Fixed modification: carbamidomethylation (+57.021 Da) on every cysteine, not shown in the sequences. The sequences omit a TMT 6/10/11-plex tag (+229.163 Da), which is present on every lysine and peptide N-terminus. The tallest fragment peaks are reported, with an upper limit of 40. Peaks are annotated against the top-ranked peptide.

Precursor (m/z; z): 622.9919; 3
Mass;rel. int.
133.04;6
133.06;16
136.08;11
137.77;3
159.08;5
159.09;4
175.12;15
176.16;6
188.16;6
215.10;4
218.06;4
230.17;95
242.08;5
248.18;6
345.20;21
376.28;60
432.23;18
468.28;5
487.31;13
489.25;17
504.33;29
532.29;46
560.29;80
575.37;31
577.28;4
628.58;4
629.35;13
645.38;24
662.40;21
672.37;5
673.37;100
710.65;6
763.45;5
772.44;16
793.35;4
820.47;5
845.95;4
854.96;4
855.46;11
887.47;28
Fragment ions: b5 (673.37); tag ion (230.17); b4 (560.29); y1 (376.28); a4 (532.29); y3 (575.37); y2 (504.33); b7 (887.47); y4-NH3 (645.38); y4 (662.40); b2 (432.23); b3 (489.25); b6 (772.44); y2-NH3 (487.31); immonium C(cam) (133.04); y5 (763.45); y6 (820.47); internal GT (159.08); internal CG (218.06); internal VD (215.10)
Likeliest peptide: SDGALVDCGTSAQK (secure, 99%)
Modified residues: only the fixed ones
Calculated mass: 1865.9559 Da
Precursor error: -1.1 ppm
Intensity explained: 80%
Backbone bonds with an ion: 12 of 13
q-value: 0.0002
Organism: Mus musculus
Order taken from the database: S1-D2

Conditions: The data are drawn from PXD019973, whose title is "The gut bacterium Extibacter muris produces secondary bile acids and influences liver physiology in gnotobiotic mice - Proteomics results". The material is from Mus musculus. Experimental condition: material: liver. The protein sample was treated with trypsin for digestion. Acquisition instrument: Q Exactive HF.